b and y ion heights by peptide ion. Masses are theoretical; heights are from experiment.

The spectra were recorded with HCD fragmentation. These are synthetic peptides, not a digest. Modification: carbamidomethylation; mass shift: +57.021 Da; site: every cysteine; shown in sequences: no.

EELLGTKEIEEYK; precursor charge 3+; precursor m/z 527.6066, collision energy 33
147.113 / 220 y1
259.092 / 174 b2
310.176 / 512 y2
341.176 / 7 y5 2+
372.177 / 65 b3
439.219 / 87 y3
469.745 / 208 y7 2+
520.269 / 129 y8 2+
548.780 / 999 y9 2+
568.261 / 232 y4
605.322 / 660 y10 2+
661.864 / 214 y11 2+
681.345 / 228 y5
726.385 / 30 y12 2+
771.425 / 30 b7
810.388 / 395 y6
900.467 / 66 b8
938.483 / 133 y7
1013.551 / 21 b9
1039.531 / 22 y8
1096.552 / 101 y9
1209.636 / 7 y10

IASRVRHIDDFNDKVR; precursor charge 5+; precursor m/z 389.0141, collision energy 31
175.119 / 540 y1
185.128 / 29 b2
201.645 / 91 y3 2+
259.158 / 169 y4 2+
274.187 / 999 y2
316.180 / 104 y5 2+
342.219 / 28 b6 2+
388.548 / 16 b10 3+
389.714 / 276 y6 2+
402.282 / 562 y3
410.749 / 109 b7 2+
420.211 / 28 y10 3+
447.227 / 73 y7 2+
504.741 / 81 y8 2+
513.927 / 19 b13 3+
517.309 / 531 y4
524.804 / 22 b9 2+
561.283 / 35 y9 2+
582.318 / 167 b10 2+
629.812 / 28 y10 2+
631.352 / 238 y5
655.852 / 31 b11 2+
778.421 / 35 y6
1008.474 / 21 y8

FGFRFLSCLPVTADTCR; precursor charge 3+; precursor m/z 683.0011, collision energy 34
175.119 / 266 y1
428.229 / 66 b7 2+
436.197 / 318 y3
460.219 / 181 y8 2+
508.245 / 53 b8 2+
551.224 / 201 y4
622.261 / 225 y5
723.309 / 782 y6
768.419 / 120 b6
822.377 / 184 y7
855.451 / 108 b7
919.430 / 999 y8
1015.482 / 363 b8
1128.566 / 300 b9

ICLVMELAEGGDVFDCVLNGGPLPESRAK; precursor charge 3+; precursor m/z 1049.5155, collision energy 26
147.113 / 25 y1
274.122 / 999 b2
387.206 / 940 b3
449.261 / 22 y8 2+
461.283 / 96 y4
486.274 / 337 b4
563.304 / 24 y11 2+
590.326 / 24 y5
617.315 / 110 b5
619.846 / 32 y12 2+
669.380 / 25 y13 2+
687.378 / 302 y6
746.358 / 249 b6
749.396 / 93 y14 2+
859.442 / 120 b7
880.443 / 68 y16 2+
897.515 / 82 y8
929.978 / 121 y17 2+
930.479 / 224 b8
954.537 / 63 y9
987.491 / 55 y18 2+
1011.558 / 159 y10
1016.002 / 223 y19 2+
1044.513 / 797 y20 2+
1059.521 / 43 b9
1109.034 / 603 y21 2+
1125.601 / 141 y11
1144.552 / 938 y22 2+
1201.094 / 548 y23 2+
1238.685 / 97 y12
1265.616 / 549 y24 2+
1331.136 / 942 y25 2+
1337.754 / 32 y13
1380.670 / 412 y26 2+
1437.212 / 316 y27 2+
1497.784 / 103 y14
1517.228 / 32 y28 2+
1759.880 / 34 y16

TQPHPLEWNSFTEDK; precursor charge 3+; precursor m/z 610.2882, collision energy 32
147.113 / 385 y1
230.114 / 979 b2
262.140 / 372 y2
391.182 / 128 y3
464.225 / 195 b4
492.230 / 414 y4
639.298 / 333 y5
674.362 / 104 b6
683.320 / 186 y11 2+
726.330 / 648 y6
751.849 / 138 y12 2+
803.405 / 403 b7
840.373 / 419 y7
989.484 / 62 b8
1026.453 / 202 y8
1155.495 / 147 y9
1268.579 / 48 y10
1365.632 / 999 y11